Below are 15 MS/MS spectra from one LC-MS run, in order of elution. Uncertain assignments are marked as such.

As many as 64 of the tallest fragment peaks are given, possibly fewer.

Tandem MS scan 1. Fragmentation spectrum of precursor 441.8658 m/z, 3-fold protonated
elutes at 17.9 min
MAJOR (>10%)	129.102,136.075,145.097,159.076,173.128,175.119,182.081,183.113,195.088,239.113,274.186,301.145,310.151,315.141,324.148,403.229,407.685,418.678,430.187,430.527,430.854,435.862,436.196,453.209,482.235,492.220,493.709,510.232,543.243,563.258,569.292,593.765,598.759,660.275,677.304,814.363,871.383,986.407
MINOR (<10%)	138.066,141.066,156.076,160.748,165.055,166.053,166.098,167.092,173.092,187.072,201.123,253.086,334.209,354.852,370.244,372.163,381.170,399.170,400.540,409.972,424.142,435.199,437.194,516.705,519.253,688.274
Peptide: no reliable match
Neutral mass: 1322.576 Da

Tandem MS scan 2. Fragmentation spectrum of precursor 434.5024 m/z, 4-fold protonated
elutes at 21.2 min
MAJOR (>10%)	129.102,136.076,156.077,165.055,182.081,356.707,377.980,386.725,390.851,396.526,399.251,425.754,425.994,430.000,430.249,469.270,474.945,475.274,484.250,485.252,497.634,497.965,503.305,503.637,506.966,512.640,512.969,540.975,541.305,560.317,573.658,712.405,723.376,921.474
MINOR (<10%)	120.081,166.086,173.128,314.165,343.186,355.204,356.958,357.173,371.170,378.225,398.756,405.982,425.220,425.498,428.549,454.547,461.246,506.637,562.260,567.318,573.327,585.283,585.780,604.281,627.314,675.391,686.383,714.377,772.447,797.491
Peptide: QTTKVKKPTGTRNLY
Chance of being right: 0.60
Runners-up: something unlisted (prob. 0.40)
Neutral mass: 1733.980 Da
Peak annotations: y1 = 182.081, y6 = 723.376, y8 = 921.474, y8(2+) = 461.246, b5-NH3 = 541.305, b7-NH3 = 797.491, b7-H2O(2+) = 398.756, b7-NH3(2+) = 399.251, b13-NH3(2+) = 712.405, p-H2O(4+) = 430.000, p-NH3(4+) = 430.249, imm. Y = 136.076

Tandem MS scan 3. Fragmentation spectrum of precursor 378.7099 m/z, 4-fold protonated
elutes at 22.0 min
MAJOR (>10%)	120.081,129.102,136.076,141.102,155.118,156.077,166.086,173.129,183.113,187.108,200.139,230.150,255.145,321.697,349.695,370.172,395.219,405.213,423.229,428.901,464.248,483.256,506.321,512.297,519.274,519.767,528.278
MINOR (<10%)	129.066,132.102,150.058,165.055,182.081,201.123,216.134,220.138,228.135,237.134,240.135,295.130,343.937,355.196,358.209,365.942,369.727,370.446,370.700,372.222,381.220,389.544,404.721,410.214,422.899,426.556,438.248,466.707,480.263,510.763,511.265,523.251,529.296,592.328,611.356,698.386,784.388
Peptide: no confident match
Neutral mass: 1510.810 Da

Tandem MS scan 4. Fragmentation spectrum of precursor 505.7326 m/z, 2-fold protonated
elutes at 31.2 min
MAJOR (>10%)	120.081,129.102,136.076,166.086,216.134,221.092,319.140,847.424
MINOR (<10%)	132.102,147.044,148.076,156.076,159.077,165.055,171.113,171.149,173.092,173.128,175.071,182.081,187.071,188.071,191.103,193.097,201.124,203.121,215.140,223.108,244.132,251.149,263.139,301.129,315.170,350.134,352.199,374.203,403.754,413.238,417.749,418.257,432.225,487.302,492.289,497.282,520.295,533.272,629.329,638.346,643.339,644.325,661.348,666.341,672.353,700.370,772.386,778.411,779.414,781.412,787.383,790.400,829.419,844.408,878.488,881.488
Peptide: YGEQTLHY
Chance of being right: 0.95
Runners-up: none
PTMs: none | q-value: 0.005 | Protein match: Eukaryotic translation initiation factor 2A (EIF2A, Q9BY44) | Residues: 251-258 | Neutral mass: 1009.451 Da | Order not fixed by the main ion series: Y1-G2
Peak annotations: y1 = 182.081, y2 = 319.140, y3 = 432.225, y4 = 533.272, b2 = 221.092, b3 = 350.134, y2-H2O = 301.129, a2 = 193.097, int. TLH = 352.199, imm. Y = 136.076

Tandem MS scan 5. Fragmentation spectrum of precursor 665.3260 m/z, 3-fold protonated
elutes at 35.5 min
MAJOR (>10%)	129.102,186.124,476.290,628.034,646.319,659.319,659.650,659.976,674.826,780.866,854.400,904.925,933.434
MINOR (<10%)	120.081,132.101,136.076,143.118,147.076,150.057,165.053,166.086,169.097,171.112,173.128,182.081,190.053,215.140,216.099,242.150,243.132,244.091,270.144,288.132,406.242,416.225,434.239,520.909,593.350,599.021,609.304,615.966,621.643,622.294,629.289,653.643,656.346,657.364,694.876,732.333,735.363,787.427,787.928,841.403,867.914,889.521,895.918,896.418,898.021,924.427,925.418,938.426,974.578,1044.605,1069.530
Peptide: not identified
Neutral mass: 1992.956 Da

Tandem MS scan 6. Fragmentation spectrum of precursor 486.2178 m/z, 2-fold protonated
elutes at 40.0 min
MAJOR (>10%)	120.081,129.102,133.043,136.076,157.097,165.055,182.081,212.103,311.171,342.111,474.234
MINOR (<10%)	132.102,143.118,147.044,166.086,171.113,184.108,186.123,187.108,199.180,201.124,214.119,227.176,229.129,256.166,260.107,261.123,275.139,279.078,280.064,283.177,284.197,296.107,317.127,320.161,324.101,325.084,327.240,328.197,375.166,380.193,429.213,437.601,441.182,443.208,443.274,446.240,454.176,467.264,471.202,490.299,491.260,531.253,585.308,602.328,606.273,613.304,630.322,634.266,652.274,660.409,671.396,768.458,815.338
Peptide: GVYPNVC[Carbamidomethyl]Y
Chance of being right: 0.90
Runners-up: none
PTMs: carbamidomethylation on C7 | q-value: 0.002 | Protein match: ATP-dependent RNA helicase A (DHX9, Q08211) | Residues: 998-1005 | Neutral mass: 970.421 Da | Order not fixed by the main ion series: G1-V2, P4-N5
Peak annotations: y1 = 182.081, y2 = 342.111, y3 = 441.182, y5 = 652.274, y6 = 815.338, b2 = 157.097, b3 = 320.161, b5 = 531.253, b6 = 630.322, y2-H2O = 324.101, b6-NH3 = 613.304, a2 = 129.102, a6 = 602.328, int. PN-CO = 184.108, int. NV-CO = 186.123, int. PN = 212.103, int. NV = 214.119, int. VC[Carbamidomethyl] = 260.107, int. YP = 261.123, int. PNV = 311.171, int. YPN = 375.166, int. PNVC[Carbamidomethyl] = 471.202, int. VYPN = 474.234, imm. C(cam) = 133.043, imm. Y = 136.076

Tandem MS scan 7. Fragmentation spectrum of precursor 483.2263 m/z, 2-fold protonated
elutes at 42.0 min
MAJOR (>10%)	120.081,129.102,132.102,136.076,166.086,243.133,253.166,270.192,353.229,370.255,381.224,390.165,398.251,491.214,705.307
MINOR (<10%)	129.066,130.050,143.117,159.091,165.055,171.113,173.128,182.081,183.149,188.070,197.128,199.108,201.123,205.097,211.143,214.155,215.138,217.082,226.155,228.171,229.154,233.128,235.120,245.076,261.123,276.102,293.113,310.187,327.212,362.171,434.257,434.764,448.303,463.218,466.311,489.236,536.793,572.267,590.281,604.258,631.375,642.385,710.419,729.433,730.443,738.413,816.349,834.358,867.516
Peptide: TPYEVDEL
Chance of being right: 0.95
Runners-up: none
PTMs: none | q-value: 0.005 | Protein match: Probable ATP-dependent RNA helicase DDX17 (DDX17, Q92841) | Residues: 145-152 | Neutral mass: 964.438 Da | Order not fixed by the main ion series: T1-P2
Peak annotations: y1 = 132.102, b2 = 199.108, b3 = 362.171, b4 = 491.214, b5 = 590.281, b6 = 705.307, b7 = 834.358, y2-H2O = 243.133, b5-H2O = 572.267, b7-H2O = 816.349, a2 = 171.113, a4 = 463.218, int. PYE = 390.165, int. PYEV = 489.236, int. PYEVD = 604.258, imm. Y = 136.076

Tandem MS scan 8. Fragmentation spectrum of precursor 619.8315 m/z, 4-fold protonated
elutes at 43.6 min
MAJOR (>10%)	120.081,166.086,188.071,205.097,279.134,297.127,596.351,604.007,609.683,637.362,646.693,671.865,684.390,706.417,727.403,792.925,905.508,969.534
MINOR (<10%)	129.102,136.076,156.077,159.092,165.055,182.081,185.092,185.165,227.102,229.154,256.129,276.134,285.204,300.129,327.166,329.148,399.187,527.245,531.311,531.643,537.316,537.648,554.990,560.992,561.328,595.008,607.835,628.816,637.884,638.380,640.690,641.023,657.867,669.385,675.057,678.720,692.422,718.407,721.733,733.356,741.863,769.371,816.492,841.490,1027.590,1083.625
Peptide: KRPVDPIRAAGLHPTAEQIEMF
Chance of being right: 0.95
Runners-up: none
PTMs: none | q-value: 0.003 | Protein match: ATP-dependent RNA helicase SUPV3L1, mitochondrial (SUPV3L1, Q8IYB8) | Residues: 499-520 | Neutral mass: 2475.297 Da | Order not fixed by the main ion series: K1-R2, P3-D5, P6-L12, P14-T15
Peak annotations: y1 = 166.086, y2 = 297.127, b2 = 285.204, b5 = 596.351, b12(2+) = 637.884, b13(2+) = 706.417, b15(3+) = 537.316, b16(3+) = 560.992, b17(2+) = 905.508, b17(3+) = 604.007, b18(2+) = 969.534, b18(3+) = 646.693, b19(3+) = 684.390, b20(3+) = 727.403, int. AEQ = 329.148, int. PTAE = 399.187, int. PTAEQ = 527.245, imm. F = 120.081, b15(3+) isotope = 537.648, b16(3+) isotope = 561.328, b12(2+) isotope = 638.380

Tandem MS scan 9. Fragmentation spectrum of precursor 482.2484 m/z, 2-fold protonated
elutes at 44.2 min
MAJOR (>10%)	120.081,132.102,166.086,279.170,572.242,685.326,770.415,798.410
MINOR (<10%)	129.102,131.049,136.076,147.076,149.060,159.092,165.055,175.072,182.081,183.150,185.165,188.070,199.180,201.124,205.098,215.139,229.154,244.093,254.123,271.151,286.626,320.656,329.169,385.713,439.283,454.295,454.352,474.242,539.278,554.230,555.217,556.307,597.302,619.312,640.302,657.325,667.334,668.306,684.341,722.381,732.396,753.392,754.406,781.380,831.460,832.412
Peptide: NREGDLLF
Chance of being right: 0.85
Runners-up: something unlisted (prob. 0.15)
PTMs: none | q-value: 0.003 | Protein match: Eukaryotic translation initiation factor 3 subunit I (EIF3I, Q13347) | Residues: 19-26 | Neutral mass: 962.482 Da | Order not fixed by the main ion series: N1-R2, E3-D5
Peak annotations: y1 = 166.086, y2 = 279.170, b2 = 271.151, b5 = 572.242, b5(2+) = 286.626, b6 = 685.326, b7 = 798.410, y7-NH3 = 832.412, b2-NH3 = 254.123, b5-H2O = 554.230, b5-NH3 = 555.217, b6-NH3 = 668.306, b7-NH3 = 781.380, a7 = 770.415, imm. F = 120.081

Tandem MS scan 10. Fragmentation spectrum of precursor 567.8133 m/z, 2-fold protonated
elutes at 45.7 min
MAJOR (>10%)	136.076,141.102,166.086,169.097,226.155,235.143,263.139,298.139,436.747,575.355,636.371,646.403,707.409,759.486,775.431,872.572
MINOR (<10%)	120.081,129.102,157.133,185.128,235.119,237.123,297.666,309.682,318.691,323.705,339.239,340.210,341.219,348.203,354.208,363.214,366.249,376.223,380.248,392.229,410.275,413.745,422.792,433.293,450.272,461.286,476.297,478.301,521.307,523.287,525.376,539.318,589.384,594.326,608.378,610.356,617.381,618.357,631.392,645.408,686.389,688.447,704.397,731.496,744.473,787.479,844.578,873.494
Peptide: YVPAEPKLAF
Chance of being right: 0.99
Runners-up: none
PTMs: none | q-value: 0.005 | Protein match: Large ribosomal subunit protein uL30 (RPL7, P18124) | Residues: 82-91 | Neutral mass: 1133.612 Da | Order not fixed by the main ion series: Y1-V2, K7-L8
Peak annotations: y1 = 166.086, y2 = 237.123, y4 = 478.301, y5 = 575.355, y6 = 704.397, y7 = 775.431, y8(2+) = 436.747, b2 = 263.139, y6-H2O = 686.389, a2 = 235.143, int. PA-CO = 141.102, int. PA = 169.097, int. PK = 226.155, int. PAE = 298.139, int. PKL = 339.239, int. PKLA = 410.275, int. PAEPK = 523.287, int. PAEPKL = 636.371, imm. F = 120.081, imm. Y = 136.076
Probable co-eluting peptide: LAVKPHIIPF (2+, m/z 567.85): b2 = 185.128, y3 = 376.223, b6 = 646.403, b7 = 759.486, b8 = 872.572

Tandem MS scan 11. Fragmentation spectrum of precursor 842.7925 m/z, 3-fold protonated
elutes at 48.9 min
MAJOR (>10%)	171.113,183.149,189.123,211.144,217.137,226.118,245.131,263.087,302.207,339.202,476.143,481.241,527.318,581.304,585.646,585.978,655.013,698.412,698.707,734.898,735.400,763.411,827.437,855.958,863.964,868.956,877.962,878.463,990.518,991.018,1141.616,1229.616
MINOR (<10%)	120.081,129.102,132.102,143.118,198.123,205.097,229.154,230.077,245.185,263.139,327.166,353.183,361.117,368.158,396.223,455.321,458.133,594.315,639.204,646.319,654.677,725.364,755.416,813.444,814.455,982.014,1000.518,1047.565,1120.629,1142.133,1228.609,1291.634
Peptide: no confident match
Neutral mass: 2525.356 Da

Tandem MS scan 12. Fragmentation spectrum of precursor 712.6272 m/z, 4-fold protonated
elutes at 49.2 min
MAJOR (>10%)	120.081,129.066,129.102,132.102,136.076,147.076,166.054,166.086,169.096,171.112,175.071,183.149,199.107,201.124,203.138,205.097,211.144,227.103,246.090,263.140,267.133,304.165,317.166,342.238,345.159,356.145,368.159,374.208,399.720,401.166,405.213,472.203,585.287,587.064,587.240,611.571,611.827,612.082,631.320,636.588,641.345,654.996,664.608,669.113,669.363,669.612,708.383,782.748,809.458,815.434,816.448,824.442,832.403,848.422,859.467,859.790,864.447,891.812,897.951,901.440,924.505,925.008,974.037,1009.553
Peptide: SSPEEATKAVTEMNGRIVGSKPLYVAL
Chance of being right: 0.90
Runners-up: none
PTMs: none | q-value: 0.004 | Protein match: Polyadenylate-binding protein 4 (PABPC4, Q13310) | Residues: 341-367 | Neutral mass: 2846.480 Da | Order not fixed by the main ion series: E5-K8, T11-E12, M13-V25
Peak annotations: y1 = 132.102, y2 = 203.138, y15(2+) = 809.458, y17(2+) = 924.505, y18(2+) = 974.037, y19(2+) = 1009.553, y23(3+) = 816.448, y24(3+) = 859.467, y25(3+) = 891.812, y25(4+) = 669.113, b2 = 175.071, b4 = 401.166, a2 = 147.076, int. PEE = 356.145, int. PLY = 374.208, imm. Y = 136.076, y25(4+) isotope = 669.363, y25(4+) 2nd isotope = 669.612, y17(2+) isotope = 925.008

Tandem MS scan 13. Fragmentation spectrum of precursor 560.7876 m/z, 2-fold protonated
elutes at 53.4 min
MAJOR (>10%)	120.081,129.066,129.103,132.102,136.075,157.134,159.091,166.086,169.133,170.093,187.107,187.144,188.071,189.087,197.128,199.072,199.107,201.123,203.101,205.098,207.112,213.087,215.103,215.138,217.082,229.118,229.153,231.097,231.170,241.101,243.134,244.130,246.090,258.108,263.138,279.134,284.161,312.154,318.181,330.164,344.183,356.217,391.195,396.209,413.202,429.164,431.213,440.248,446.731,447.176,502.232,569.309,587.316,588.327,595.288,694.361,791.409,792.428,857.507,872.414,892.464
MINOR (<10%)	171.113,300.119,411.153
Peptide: DLTPVDKFW
Chance of being right: 0.95
Runners-up: none
PTMs: none | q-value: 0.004 | Protein match: Sec1 family domain-containing protein 1 (SCFD1, Q8WVM8) | Residues: 318-326 | Neutral mass: 1119.561 Da | Order not fixed by the main ion series: D1-L2, D6-F8
Peak annotations: y1 = 205.098, y4 = 595.288, y5 = 694.361, y6 = 791.409, y6(2+) = 396.209, y7 = 892.464, y7(2+) = 446.731, b2 = 229.118, b3 = 330.164, b3-H2O = 312.154, a2 = 201.123, int. DKF = 391.195, int. TPVD = 413.202, int. PVDK = 440.248, int. PVDKF = 587.316, imm. F = 120.081, imm. W = 159.091

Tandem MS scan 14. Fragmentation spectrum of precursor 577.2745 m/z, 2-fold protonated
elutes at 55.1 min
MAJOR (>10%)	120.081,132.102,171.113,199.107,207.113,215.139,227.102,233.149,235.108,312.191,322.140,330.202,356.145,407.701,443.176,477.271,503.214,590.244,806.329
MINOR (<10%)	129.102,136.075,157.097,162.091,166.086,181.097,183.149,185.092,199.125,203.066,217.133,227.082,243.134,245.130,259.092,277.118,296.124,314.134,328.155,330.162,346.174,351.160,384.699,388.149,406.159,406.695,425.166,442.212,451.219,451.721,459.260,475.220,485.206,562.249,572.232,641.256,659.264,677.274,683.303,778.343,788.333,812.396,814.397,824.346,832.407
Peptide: SFSPEEFPTL
Chance of being right: 0.99
Runners-up: none
PTMs: none | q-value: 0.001 | Protein match: Protein PRRC2B (PRRC2B, Q5JSZ5) | Residues: 166-175 | Neutral mass: 1152.534 Da | Order not fixed by the main ion series: S1-F2, P4-E6
Peak annotations: y1 = 132.102, y2 = 233.149, y3 = 330.202, y4 = 477.271, y7 = 832.407, b2 = 235.108, b3 = 322.140, b6 = 677.274, b7 = 824.346, y2-H2O = 215.139, y3-H2O = 312.191, y4-H2O = 459.260, y7-H2O = 814.397, b6-H2O = 659.264, b7-H2O = 806.329, a2 = 207.113, int. SP-CO = 157.097, int. PT-CO = 171.113, int. PT-H2O = 181.097, int. SP = 185.092, int. PT = 199.107, int. FP-CO = 217.133, int. PE = 227.102, int. FP = 245.130, int. EE = 259.092, int. EF = 277.118, int. SPE-H2O = 296.124, int. SPE = 314.134, int. FPT = 346.174, int. PEE = 356.145, int. EEF-H2O = 388.149, int. EEF = 406.159, int. SPEE = 443.176, int. EFPT = 475.220, int. PEEF = 503.214, imm. F = 120.081

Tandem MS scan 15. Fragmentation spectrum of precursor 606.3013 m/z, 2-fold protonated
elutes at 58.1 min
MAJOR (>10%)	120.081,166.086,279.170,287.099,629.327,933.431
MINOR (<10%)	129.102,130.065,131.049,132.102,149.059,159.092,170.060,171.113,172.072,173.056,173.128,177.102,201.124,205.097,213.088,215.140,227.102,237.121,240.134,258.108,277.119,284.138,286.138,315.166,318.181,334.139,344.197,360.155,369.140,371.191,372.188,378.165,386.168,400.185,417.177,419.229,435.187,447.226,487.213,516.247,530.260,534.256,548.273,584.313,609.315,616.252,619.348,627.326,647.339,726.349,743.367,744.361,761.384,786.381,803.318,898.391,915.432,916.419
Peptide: IGFETVNGDIF
Chance of being right: 0.99
Runners-up: none
PTMs: none | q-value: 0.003 | Protein match: Leucine--tRNA ligase, cytoplasmic (LARS1, Q9P2J5) | Residues: 314-324 | Neutral mass: 1210.588 Da | Order not fixed by the main ion series: I1-G2, G8-D9
Peak annotations: y1 = 166.086, y2 = 279.170, b2 = 171.113, b3 = 318.181, b4 = 447.226, b5 = 548.273, b6 = 647.339, b7 = 761.384, b9 = 933.431, b5-H2O = 530.260, b6-H2O = 629.327, b7-H2O = 743.367, b7-NH3 = 744.361, a4 = 419.229, a6 = 619.348, int. NG = 172.072, int. GD = 173.056, int. TV-CO = 173.128, int. GF-CO = 177.102, int. TV = 201.124, int. GF = 205.097, int. FE = 277.119, int. GDI = 286.138, int. NGD = 287.099, int. TVN = 315.166, int. GFE = 334.139, int. FET-H2O = 360.155, int. TVNG = 372.188, int. FET = 378.165, int. VNGD = 386.168, int. NGDI = 400.185, int. GFET = 435.187, imm. F = 120.081

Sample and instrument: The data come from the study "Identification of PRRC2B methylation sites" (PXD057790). Derived from Homo sapiens. Anti-HA immunoprecipitation from HEK 293T cells; S-trap digestion with chymotrypsin, reduction and alkylation, Oasis HLB cleanup; nanoAcquity nanoLC on Q Exactive Plus, DDA Top10; Proteome Discoverer search for arginine methylation. Experimental condition: strain: HEK 293T; extract: chymotrypsin digest. Cleavage enzyme: chymotrypsin. The fragments were produced by HCD.